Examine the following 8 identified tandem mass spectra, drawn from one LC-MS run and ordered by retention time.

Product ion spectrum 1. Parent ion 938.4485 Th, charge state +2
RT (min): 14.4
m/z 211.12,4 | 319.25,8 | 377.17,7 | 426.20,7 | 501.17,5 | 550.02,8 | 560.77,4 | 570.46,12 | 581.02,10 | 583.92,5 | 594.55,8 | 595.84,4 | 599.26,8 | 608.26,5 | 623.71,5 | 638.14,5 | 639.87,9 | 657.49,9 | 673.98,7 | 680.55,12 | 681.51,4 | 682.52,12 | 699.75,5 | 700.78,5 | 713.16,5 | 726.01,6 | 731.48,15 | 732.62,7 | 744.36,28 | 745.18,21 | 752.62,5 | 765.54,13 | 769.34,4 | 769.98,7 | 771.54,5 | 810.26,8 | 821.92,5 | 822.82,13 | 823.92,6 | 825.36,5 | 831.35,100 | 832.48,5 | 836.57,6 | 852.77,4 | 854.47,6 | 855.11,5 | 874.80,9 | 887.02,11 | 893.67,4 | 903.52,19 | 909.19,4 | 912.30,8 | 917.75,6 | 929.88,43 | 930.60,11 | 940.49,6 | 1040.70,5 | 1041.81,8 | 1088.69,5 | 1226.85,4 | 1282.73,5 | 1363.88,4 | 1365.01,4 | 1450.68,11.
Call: SQPLSHDAHTAHQFGSR
Confidence: 0.99
Other candidates: none close
Formula: C79H118N28O26
Observed mass: 1874.882 Da
Ions assigned:
m/z 211.12,4 n/a | 319.25,8 y3 | 377.17,7 n/a | 426.20,7 b4 | 501.17,5 n/a | 550.02,8 n/a | 560.77,4 n/a | 570.46,12 n/a | 581.02,10 n/a | 583.92,5 n/a | 594.55,8 y5 | 595.84,4 n/a | 599.26,8 n/a | 608.26,5 n/a | 623.71,5 n/a | 638.14,5 n/a | 639.87,9 n/a | 657.49,9 n/a | 673.98,7 n/a | 680.55,12 n/a | 681.51,4 n/a | 682.52,12 y12^2+ | 699.75,5 n/a | 700.78,5 n/a | 713.16,5 n/a | 726.01,6 y13^2+ | 731.48,15 y6 | 732.62,7 y6 isotope | 744.36,28 n/a | 745.18,21 n/a | 752.62,5 n/a | 765.54,13 b7 | 769.34,4 n/a | 769.98,7 n/a | 771.54,5 n/a | 810.26,8 n/a | 821.92,5 n/a | 822.82,13 n/a | 823.92,6 n/a | 825.36,5 n/a | 831.35,100 y15^2+ | 832.48,5 n/a | 836.57,6 b8 | 852.77,4 n/a | 854.47,6 n/a | 855.11,5 n/a | 874.80,9 n/a | 887.02,11 n/a | 893.67,4 n/a | 903.52,19 y8 | 909.19,4 n/a | 912.30,8 n/a | 917.75,6 n/a | 929.88,43 precursor-H2O^2+ | 930.60,11 n/a | 940.49,6 n/a | 1040.70,5 y9 | 1041.81,8 n/a | 1088.69,5 n/a | 1226.85,4 n/a | 1282.73,5 b12 | 1363.88,4 n/a | 1365.01,4 n/a | 1450.68,11 y13.

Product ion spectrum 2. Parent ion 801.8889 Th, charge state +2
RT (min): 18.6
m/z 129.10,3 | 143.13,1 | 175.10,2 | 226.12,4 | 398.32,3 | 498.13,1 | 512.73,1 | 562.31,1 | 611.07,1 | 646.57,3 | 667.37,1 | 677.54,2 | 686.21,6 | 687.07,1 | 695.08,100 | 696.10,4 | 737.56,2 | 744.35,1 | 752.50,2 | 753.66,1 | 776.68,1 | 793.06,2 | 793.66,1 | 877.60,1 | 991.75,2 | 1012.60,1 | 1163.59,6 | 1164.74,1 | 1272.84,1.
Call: VDPKGDNTSANSIER
Confidence: 0.99
Other candidates: none close
Formula: C64H107N21O27
Observed mass: 1601.763 Da
Ions assigned:
m/z 129.10,3 n/a | 143.13,1 n/a | 175.10,2 n/a | 226.12,4 n/a | 398.32,3 n/a | 498.13,1 n/a | 512.73,1 n/a | 562.31,1 n/a | 611.07,1 n/a | 646.57,3 y12^2+ | 667.37,1 n/a | 677.54,2 n/a | 686.21,6 y13-H2O^2+ | 687.07,1 n/a | 695.08,100 y13^2+ | 696.10,4 n/a | 737.56,2 n/a | 744.35,1 n/a | 752.50,2 n/a | 753.66,1 n/a | 776.68,1 n/a | 793.06,2 n/a | 793.66,1 n/a | 877.60,1 n/a | 991.75,2 n/a | 1012.60,1 n/a | 1163.59,6 y11 | 1164.74,1 y11 isotope | 1272.84,1 n/a.

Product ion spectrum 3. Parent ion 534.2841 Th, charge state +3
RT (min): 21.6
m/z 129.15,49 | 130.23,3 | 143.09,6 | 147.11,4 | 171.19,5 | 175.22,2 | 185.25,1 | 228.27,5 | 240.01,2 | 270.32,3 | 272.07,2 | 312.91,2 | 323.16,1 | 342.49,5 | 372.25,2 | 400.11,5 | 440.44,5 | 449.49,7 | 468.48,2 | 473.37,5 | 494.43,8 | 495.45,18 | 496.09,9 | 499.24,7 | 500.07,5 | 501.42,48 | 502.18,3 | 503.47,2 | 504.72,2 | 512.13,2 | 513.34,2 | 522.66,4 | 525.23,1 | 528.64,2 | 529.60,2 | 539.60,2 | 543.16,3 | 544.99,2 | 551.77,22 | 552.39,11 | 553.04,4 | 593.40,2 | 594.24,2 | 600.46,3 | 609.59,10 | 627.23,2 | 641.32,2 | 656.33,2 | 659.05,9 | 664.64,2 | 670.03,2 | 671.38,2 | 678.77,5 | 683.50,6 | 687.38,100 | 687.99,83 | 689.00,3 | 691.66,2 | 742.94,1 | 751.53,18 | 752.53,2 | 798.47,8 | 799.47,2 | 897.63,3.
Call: VKGVDDRTGAEALNR
Confidence: 0.99
Other candidates: none close
Formula: C65H113N23O24
Observed mass: 1599.830 Da
Ions assigned:
m/z 129.15,49 n/a | 130.23,3 n/a | 143.09,6 n/a | 147.11,4 n/a | 171.19,5 n/a | 175.22,2 y1 | 185.25,1 n/a | 228.27,5 b2 | 240.01,2 n/a | 270.32,3 n/a | 272.07,2 n/a | 312.91,2 n/a | 323.16,1 n/a | 342.49,5 n/a | 372.25,2 n/a | 400.11,5 n/a | 440.44,5 n/a | 449.49,7 n/a | 468.48,2 n/a | 473.37,5 y4 | 494.43,8 y9^2+ | 495.45,18 y14-H2O^3+ | 496.09,9 n/a | 499.24,7 b5 | 500.07,5 n/a | 501.42,48 y14^3+ | 502.18,3 n/a | 503.47,2 n/a | 504.72,2 n/a | 512.13,2 n/a | 513.34,2 n/a | 522.66,4 n/a | 525.23,1 n/a | 528.64,2 n/a | 529.60,2 n/a | 539.60,2 n/a | 543.16,3 n/a | 544.99,2 n/a | 551.77,22 y10^2+ | 552.39,11 n/a | 553.04,4 n/a | 593.40,2 n/a | 594.24,2 n/a | 600.46,3 n/a | 609.59,10 y11^2+ | 627.23,2 n/a | 641.32,2 n/a | 656.33,2 n/a | 659.05,9 y12^2+ | 664.64,2 n/a | 670.03,2 n/a | 671.38,2 n/a | 678.77,5 n/a | 683.50,6 n/a | 687.38,100 y13^2+ | 687.99,83 n/a | 689.00,3 n/a | 691.66,2 n/a | 742.94,1 n/a | 751.53,18 y14^2+ | 752.53,2 n/a | 798.47,8 n/a | 799.47,2 n/a | 897.63,3 n/a.

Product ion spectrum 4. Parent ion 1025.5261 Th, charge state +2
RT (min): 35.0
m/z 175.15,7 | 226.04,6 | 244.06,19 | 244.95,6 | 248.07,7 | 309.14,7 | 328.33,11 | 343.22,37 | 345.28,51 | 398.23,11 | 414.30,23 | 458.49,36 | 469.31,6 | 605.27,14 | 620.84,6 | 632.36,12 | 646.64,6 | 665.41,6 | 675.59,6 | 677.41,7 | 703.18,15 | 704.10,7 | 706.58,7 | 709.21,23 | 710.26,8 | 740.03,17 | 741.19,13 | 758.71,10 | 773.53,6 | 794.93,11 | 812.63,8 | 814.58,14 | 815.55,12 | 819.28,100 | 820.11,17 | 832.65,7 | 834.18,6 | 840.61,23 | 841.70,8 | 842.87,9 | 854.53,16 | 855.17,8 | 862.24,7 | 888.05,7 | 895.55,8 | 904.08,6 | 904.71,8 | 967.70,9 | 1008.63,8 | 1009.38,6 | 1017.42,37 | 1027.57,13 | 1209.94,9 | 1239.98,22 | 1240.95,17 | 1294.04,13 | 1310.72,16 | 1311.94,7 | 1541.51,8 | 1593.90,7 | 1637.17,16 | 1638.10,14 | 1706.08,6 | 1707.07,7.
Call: NEVAPTQAPEAKPSGDIPTK
Confidence: 0.90
Other candidates: none close
Formula: C88H144N24O32
Observed mass: 2049.038 Da
Ions assigned:
m/z 175.15,7 n/a | 226.04,6 b2-H2O | 244.06,19 b2 | 244.95,6 n/a | 248.07,7 y2 | 309.14,7 n/a | 328.33,11 y3-NH3 | 343.22,37 b3 | 345.28,51 y3 | 398.23,11 n/a | 414.30,23 b4 | 458.49,36 y4 | 469.31,6 n/a | 605.27,14 n/a | 620.84,6 n/a | 632.36,12 n/a | 646.64,6 n/a | 665.41,6 n/a | 675.59,6 n/a | 677.41,7 n/a | 703.18,15 n/a | 704.10,7 n/a | 706.58,7 n/a | 709.21,23 n/a | 710.26,8 n/a | 740.03,17 n/a | 741.19,13 n/a | 758.71,10 n/a | 773.53,6 n/a | 794.93,11 n/a | 812.63,8 n/a | 814.58,14 y8 | 815.55,12 n/a | 819.28,100 y16^2+ | 820.11,17 n/a | 832.65,7 n/a | 834.18,6 n/a | 840.61,23 n/a | 841.70,8 n/a | 842.87,9 n/a | 854.53,16 y17^2+ | 855.17,8 n/a | 862.24,7 n/a | 888.05,7 n/a | 895.55,8 n/a | 904.08,6 y18^2+ | 904.71,8 n/a | 967.70,9 n/a | 1008.63,8 n/a | 1009.38,6 n/a | 1017.42,37 precursor-NH3^2+ | 1027.57,13 n/a | 1209.94,9 n/a | 1239.98,22 y12 | 1240.95,17 y12 isotope | 1294.04,13 n/a | 1310.72,16 y13 | 1311.94,7 n/a | 1541.51,8 n/a | 1593.90,7 n/a | 1637.17,16 y16 | 1638.10,14 y16 isotope | 1706.08,6 b17 | 1707.07,7 b17 isotope.

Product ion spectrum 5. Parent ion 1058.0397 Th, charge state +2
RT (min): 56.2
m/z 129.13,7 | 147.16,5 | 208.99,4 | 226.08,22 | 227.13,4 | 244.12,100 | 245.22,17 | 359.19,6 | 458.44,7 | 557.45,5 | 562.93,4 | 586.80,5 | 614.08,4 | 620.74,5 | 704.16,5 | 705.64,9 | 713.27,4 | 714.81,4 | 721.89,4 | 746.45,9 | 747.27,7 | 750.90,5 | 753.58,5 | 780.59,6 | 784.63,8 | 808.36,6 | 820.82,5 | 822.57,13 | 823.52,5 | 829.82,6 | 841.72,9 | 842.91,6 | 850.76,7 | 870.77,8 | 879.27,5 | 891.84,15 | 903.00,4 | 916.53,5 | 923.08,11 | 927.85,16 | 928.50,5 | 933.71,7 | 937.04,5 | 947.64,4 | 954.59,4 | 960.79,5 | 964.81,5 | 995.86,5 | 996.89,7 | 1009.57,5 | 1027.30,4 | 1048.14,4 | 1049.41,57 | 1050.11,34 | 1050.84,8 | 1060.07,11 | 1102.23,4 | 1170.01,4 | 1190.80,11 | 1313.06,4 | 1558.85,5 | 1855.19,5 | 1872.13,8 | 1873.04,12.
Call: QEVDFRTNEAPGTIVVDPK
Confidence: 0.99
Other candidates: none close
Formula: C92H147N25O32
Observed mass: 2114.065 Da
Ions assigned:
m/z 129.13,7 n/a | 147.16,5 y1 | 208.99,4 n/a | 226.08,22 n/a | 227.13,4 n/a | 244.12,100 y2 | 245.22,17 n/a | 359.19,6 y3 | 458.44,7 y4 | 557.45,5 y5 | 562.93,4 n/a | 586.80,5 n/a | 614.08,4 n/a | 620.74,5 y12^2+ | 704.16,5 n/a | 705.64,9 n/a | 713.27,4 n/a | 714.81,4 n/a | 721.89,4 n/a | 746.45,9 n/a | 747.27,7 n/a | 750.90,5 n/a | 753.58,5 y7-H2O | 780.59,6 n/a | 784.63,8 n/a | 808.36,6 n/a | 820.82,5 n/a | 822.57,13 y15^2+ | 823.52,5 n/a | 829.82,6 n/a | 841.72,9 n/a | 842.91,6 n/a | 850.76,7 n/a | 870.77,8 n/a | 879.27,5 n/a | 891.84,15 n/a | 903.00,4 n/a | 916.53,5 n/a | 923.08,11 n/a | 927.85,16 b17-H2O^2+ | 928.50,5 n/a | 933.71,7 n/a | 937.04,5 n/a | 947.64,4 n/a | 954.59,4 n/a | 960.79,5 n/a | 964.81,5 n/a | 995.86,5 n/a | 996.89,7 y10 | 1009.57,5 n/a | 1027.30,4 n/a | 1048.14,4 n/a | 1049.41,57 precursor-H2O^2+ | 1050.11,34 n/a | 1050.84,8 n/a | 1060.07,11 n/a | 1102.23,4 n/a | 1170.01,4 n/a | 1190.80,11 b10 | 1313.06,4 n/a | 1558.85,5 b14 | 1855.19,5 b17-NH3 | 1872.13,8 b17 | 1873.04,12 n/a.

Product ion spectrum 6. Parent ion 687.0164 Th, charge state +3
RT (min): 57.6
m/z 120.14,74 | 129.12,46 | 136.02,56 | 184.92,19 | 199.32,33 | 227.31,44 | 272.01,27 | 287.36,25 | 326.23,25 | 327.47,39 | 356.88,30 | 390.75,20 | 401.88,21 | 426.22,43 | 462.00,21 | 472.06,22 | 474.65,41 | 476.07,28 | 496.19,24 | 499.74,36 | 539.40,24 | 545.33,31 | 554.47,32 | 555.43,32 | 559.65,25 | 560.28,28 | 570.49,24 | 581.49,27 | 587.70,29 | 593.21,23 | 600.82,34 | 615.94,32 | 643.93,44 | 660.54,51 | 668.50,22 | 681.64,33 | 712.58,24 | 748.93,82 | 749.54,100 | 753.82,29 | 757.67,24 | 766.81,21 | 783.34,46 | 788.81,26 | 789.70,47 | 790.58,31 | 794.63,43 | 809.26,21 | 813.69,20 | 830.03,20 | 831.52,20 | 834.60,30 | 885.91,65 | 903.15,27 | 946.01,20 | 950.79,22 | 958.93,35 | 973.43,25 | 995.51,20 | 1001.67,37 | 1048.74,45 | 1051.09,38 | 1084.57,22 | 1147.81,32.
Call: AAFGSEPIDVAVLPHDQHR
Confidence: 0.98
Other candidates: none close
Formula: C91H139N27O28
Observed mass: 2058.027 Da
Ions assigned:
m/z 120.14,74 F immonium | 129.12,46 n/a | 136.02,56 n/a | 184.92,19 n/a | 199.32,33 n/a | 227.31,44 n/a | 272.01,27 n/a | 287.36,25 n/a | 326.23,25 n/a | 327.47,39 n/a | 356.88,30 n/a | 390.75,20 n/a | 401.88,21 n/a | 426.22,43 n/a | 462.00,21 n/a | 472.06,22 n/a | 474.65,41 n/a | 476.07,28 n/a | 496.19,24 n/a | 499.74,36 n/a | 539.40,24 n/a | 545.33,31 n/a | 554.47,32 n/a | 555.43,32 n/a | 559.65,25 n/a | 560.28,28 n/a | 570.49,24 b12-H2O^2+ | 581.49,27 n/a | 587.70,29 n/a | 593.21,23 n/a | 600.82,34 n/a | 615.94,32 n/a | 643.93,44 y11^2+ | 660.54,51 b7 | 668.50,22 n/a | 681.64,33 n/a | 712.58,24 n/a | 748.93,82 y13^2+ | 749.54,100 n/a | 753.82,29 n/a | 757.67,24 n/a | 766.81,21 n/a | 783.34,46 n/a | 788.81,26 n/a | 789.70,47 y6 | 790.58,31 y6 isotope | 794.63,43 n/a | 809.26,21 n/a | 813.69,20 y14^2+ | 830.03,20 n/a | 831.52,20 n/a | 834.60,30 n/a | 885.91,65 y16^2+ | 903.15,27 n/a | 946.01,20 n/a | 950.79,22 n/a | 958.93,35 y17^2+ | 973.43,25 n/a | 995.51,20 n/a | 1001.67,37 y8 | 1048.74,45 n/a | 1051.09,38 n/a | 1084.57,22 n/a | 1147.81,32 n/a.

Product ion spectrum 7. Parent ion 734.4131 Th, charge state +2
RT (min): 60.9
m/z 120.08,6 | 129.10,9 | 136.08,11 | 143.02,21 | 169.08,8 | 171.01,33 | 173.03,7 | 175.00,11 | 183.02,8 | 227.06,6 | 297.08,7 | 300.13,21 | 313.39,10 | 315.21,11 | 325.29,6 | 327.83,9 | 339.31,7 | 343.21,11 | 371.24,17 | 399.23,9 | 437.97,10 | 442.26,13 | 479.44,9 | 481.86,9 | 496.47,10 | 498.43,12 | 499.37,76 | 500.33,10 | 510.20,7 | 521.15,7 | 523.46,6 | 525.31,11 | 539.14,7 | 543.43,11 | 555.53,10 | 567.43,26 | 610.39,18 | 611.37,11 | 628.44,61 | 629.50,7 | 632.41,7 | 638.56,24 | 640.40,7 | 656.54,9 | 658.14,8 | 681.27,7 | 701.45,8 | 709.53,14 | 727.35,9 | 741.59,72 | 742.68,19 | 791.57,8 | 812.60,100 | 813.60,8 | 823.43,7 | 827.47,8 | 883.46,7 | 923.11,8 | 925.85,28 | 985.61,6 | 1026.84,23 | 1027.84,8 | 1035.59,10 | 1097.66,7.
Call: AVEAATLALEPVQR
Confidence: 0.99
Other candidates: none close
Formula: C64H110N18O21
Observed mass: 1466.812 Da
Ions assigned:
m/z 120.08,6 n/a | 129.10,9 n/a | 136.08,11 n/a | 143.02,21 a2 | 169.08,8 n/a | 171.01,33 b2 | 173.03,7 n/a | 175.00,11 y1 | 183.02,8 n/a | 227.06,6 n/a | 297.08,7 n/a | 300.13,21 b3 | 313.39,10 n/a | 315.21,11 n/a | 325.29,6 n/a | 327.83,9 n/a | 339.31,7 n/a | 343.21,11 a4 | 371.24,17 b4 | 399.23,9 n/a | 437.97,10 n/a | 442.26,13 b5 | 479.44,9 n/a | 481.86,9 n/a | 496.47,10 n/a | 498.43,12 n/a | 499.37,76 y4 | 500.33,10 y4 isotope | 510.20,7 n/a | 521.15,7 n/a | 523.46,6 n/a | 525.31,11 b6-H2O | 539.14,7 n/a | 543.43,11 b6 | 555.53,10 n/a | 567.43,26 n/a | 610.39,18 y5-H2O | 611.37,11 n/a | 628.44,61 y5 | 629.50,7 y5 isotope | 632.41,7 n/a | 638.56,24 b7-H2O | 640.40,7 y12-H2O^2+ | 656.54,9 b7 | 658.14,8 n/a | 681.27,7 n/a | 701.45,8 n/a | 709.53,14 b8-H2O | 727.35,9 b8 | 741.59,72 y6 | 742.68,19 y6 isotope | 791.57,8 n/a | 812.60,100 y7 | 813.60,8 y7 isotope | 823.43,7 n/a | 827.47,8 n/a | 883.46,7 n/a | 923.11,8 n/a | 925.85,28 y8 | 985.61,6 n/a | 1026.84,23 y9 | 1027.84,8 y9 isotope | 1035.59,10 n/a | 1097.66,7 y10.

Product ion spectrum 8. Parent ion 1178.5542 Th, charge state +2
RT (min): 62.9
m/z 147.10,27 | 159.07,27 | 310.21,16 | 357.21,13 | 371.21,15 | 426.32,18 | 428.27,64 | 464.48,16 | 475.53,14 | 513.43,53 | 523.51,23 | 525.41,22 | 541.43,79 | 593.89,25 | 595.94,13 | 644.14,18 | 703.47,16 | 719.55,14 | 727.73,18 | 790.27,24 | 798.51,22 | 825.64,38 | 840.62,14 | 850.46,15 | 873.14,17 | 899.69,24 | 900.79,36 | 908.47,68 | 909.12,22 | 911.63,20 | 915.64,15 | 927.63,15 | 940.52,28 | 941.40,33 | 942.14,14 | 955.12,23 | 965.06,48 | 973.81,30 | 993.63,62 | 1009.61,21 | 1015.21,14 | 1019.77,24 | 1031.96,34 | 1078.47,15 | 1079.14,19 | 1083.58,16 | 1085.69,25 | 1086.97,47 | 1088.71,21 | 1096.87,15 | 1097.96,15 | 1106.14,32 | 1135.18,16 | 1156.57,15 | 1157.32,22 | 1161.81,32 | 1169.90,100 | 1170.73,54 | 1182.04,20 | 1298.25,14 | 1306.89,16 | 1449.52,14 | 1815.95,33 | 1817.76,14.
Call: SPWGIPANYREMEGSGVNTYK
Confidence: 0.99
Other candidates: none close
Formula: C104H154N28O33S
Observed mass: 2355.094 Da
Ions assigned:
m/z 147.10,27 y1 | 159.07,27 W immonium | 310.21,16 y2 | 357.21,13 n/a | 371.21,15 b3 | 426.32,18 n/a | 428.27,64 b4 | 464.48,16 n/a | 475.53,14 n/a | 513.43,53 a5 | 523.51,23 b5-H2O | 525.41,22 y4 | 541.43,79 b5 | 593.89,25 n/a | 595.94,13 n/a | 644.14,18 n/a | 703.47,16 n/a | 719.55,14 n/a | 727.73,18 n/a | 790.27,24 n/a | 798.51,22 n/a | 825.64,38 y8 | 840.62,14 n/a | 850.46,15 n/a | 873.14,17 n/a | 899.69,24 y16-H2O^2+ | 900.79,36 n/a | 908.47,68 y16^2+ | 909.12,22 n/a | 911.63,20 n/a | 915.64,15 n/a | 927.63,15 n/a | 940.52,28 n/a | 941.40,33 n/a | 942.14,14 n/a | 955.12,23 n/a | 965.06,48 y17^2+ | 973.81,30 b18^2+ | 993.63,62 y18^2+ | 1009.61,21 n/a | 1015.21,14 n/a | 1019.77,24 n/a | 1031.96,34 n/a | 1078.47,15 n/a | 1079.14,19 n/a | 1083.58,16 n/a | 1085.69,25 y10 | 1086.97,47 y19^2+ | 1088.71,21 n/a | 1096.87,15 n/a | 1097.96,15 n/a | 1106.14,32 n/a | 1135.18,16 y20^2+ | 1156.57,15 n/a | 1157.32,22 n/a | 1161.81,32 n/a | 1169.90,100 precursor-H2O^2+ | 1170.73,54 n/a | 1182.04,20 n/a | 1298.25,14 n/a | 1306.89,16 n/a | 1449.52,14 n/a | 1815.95,33 y16 | 1817.76,14 n/a.

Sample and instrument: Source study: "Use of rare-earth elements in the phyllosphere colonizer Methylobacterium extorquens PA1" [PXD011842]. The sample derives from Methylorubrum extorquens PA1. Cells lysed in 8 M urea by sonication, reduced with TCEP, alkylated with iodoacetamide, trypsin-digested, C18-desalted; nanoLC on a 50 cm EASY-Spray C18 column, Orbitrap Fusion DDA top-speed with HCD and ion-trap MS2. Sample details: strain: PA1; material: bacterial cells. The enzyme used for digestion was trypsin. Fragmentation by HCD; spectra measured on Orbitrap Fusion. Expect fragment mass errors of up to 0.5 m/z.